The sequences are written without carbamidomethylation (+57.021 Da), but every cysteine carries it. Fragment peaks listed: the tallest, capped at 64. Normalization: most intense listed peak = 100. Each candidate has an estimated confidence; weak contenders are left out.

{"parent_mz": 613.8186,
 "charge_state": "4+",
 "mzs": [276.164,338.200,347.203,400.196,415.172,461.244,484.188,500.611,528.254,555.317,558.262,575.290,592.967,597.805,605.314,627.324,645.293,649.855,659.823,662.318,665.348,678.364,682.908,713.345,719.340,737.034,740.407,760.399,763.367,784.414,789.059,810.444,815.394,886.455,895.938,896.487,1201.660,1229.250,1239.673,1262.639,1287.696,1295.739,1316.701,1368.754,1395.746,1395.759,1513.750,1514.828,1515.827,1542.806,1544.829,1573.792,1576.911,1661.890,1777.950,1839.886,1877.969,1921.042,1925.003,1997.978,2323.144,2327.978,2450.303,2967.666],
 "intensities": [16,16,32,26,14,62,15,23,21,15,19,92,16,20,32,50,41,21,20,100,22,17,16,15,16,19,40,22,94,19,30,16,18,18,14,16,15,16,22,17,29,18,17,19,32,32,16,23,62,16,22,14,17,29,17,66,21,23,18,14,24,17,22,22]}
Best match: LNHYVLYKAVHGFFTSNNATR
Confidence in the match: 0.99
Competing matches: none found
Molecular formula: C113H166N32O30 | Calculated mass: 2451.2448 Da | Mass error: +0.2 ppm | From protein: 26S proteasome non-ATPase regulatory subunit 3 (Psmd3, P14685) | Observed mass: 2451.245 Da
Peak labels: 276.16 = y_2, 347.20 = y_3, 400.20 = int HYV, 415.17 = int NHY, 461.24 = y_4, 528.25 = b_4, 558.26 = y_5-NH3, 575.29 = y_5, 627.32 = b_5, 645.29 = y_6-NH3, 662.32 = y_6, 740.41 = b_6, 763.37 = y_7, 886.46 = b_7-NH3, 1201.66 = b_10, 1395.76 = b_12, 1514.83 = a_13, 1542.81 = b_13, 1877.97 = b_16, 1925.00 = y_17

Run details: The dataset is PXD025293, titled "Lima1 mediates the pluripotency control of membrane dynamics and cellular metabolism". The sample was taken from Mus musculus. Sample details: treatment: proximity-dependent biotinylation of Lima1 interactors; extract: anti-biotin antibody enrichment of biotinylated peptides. The proteins had been digested by trypsin. Data acquired on timsTOF Pro. The software merged each recognised isotope cluster into one peak at charge 1.